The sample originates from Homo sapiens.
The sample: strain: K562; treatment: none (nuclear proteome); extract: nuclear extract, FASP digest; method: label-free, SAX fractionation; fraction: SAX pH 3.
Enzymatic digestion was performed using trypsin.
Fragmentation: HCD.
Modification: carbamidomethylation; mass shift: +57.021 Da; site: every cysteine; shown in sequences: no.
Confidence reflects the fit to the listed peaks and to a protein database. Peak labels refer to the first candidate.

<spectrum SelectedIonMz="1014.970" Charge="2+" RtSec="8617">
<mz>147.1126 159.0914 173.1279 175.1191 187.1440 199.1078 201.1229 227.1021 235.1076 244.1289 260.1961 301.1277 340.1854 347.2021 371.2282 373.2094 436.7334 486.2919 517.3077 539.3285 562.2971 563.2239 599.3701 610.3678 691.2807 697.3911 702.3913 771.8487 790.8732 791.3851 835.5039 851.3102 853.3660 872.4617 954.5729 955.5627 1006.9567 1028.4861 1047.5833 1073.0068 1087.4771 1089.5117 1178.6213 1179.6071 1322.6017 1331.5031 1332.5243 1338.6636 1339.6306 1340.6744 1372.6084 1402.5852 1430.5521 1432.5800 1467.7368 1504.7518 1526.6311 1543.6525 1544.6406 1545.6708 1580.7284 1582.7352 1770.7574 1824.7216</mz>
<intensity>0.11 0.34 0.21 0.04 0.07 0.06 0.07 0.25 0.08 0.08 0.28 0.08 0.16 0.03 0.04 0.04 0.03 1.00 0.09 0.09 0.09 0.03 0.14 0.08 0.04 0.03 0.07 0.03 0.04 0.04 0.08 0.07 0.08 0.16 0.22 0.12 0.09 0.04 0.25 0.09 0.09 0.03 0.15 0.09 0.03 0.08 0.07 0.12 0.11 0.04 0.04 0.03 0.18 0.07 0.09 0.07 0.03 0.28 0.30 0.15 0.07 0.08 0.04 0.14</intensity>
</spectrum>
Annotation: 147.1126 y1, 260.1961 y2, 486.2919 y4, 599.3701 y5, 835.5039 y7, 1047.5833 y9, 1178.6213 y10, 1338.6636 y11, 1580.7284 y13, 790.8732 y13 2+, 563.2239 b4, 691.2807 b5, 851.3102 b6, 1331.5031 b10, 1430.5521 b11, 1543.6525 b12, 371.2282 y3-H2O, 1526.6311 b12-NH3, 235.1076 a2, 199.1078 PE-CO internal, 227.1021 PE internal, 301.1277 WN internal, 340.1854 IPE internal, 562.2971 PDHVI internal, 159.0914 imm(W)
Sequences that fit:
#1 DFWNQCMPDHVIPEIK (prob. 0.99)
Modified residues: only the fixed ones; Matched intensity: 55%; Source protein: Probable ATP-dependent RNA helicase DHX40 (DHX40, Q8IX18); Protein positions: 412-427; Species: Homo sapiens; Residues the ladder does not order: D1-W3, P8-D9, P13-E14